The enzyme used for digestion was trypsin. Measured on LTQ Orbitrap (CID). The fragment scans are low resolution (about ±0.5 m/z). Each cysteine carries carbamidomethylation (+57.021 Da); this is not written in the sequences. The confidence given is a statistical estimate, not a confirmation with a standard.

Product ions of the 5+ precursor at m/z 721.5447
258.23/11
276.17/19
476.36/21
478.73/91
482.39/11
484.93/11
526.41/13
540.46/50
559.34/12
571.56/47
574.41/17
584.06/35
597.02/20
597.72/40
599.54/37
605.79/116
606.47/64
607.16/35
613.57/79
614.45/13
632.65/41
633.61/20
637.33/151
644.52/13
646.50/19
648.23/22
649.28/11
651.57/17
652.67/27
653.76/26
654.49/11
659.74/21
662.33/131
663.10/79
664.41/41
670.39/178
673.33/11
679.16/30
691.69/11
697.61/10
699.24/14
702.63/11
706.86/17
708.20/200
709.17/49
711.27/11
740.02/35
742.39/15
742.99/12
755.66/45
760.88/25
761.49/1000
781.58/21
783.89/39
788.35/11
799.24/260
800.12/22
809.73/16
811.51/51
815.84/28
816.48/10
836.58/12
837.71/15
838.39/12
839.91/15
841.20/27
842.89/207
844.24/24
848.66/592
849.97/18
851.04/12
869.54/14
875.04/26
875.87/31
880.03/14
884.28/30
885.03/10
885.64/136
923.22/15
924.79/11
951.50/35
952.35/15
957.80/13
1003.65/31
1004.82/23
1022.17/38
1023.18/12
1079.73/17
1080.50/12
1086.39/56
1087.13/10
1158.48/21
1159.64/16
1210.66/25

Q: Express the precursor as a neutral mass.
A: Multiplying (m/z − 1.00728) by 5 gives a neutral mass of 3602.687 Da.

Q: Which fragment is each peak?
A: y6 761.49, b14(2+) 848.66, y18(3+) 670.39, y17(3+) 637.33, b11(2+) 662.33, b10(2+) 605.79, b9(2+) 540.46, b17(2+) 1022.17, b8 951.50, b10 1210.66, b8(2+) 476.36, b8 13C 952.35

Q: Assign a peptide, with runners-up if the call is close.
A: DVMQNHLLQMLCLVAM(ox)EKPASTNSDDVRDEK (confidence 98%)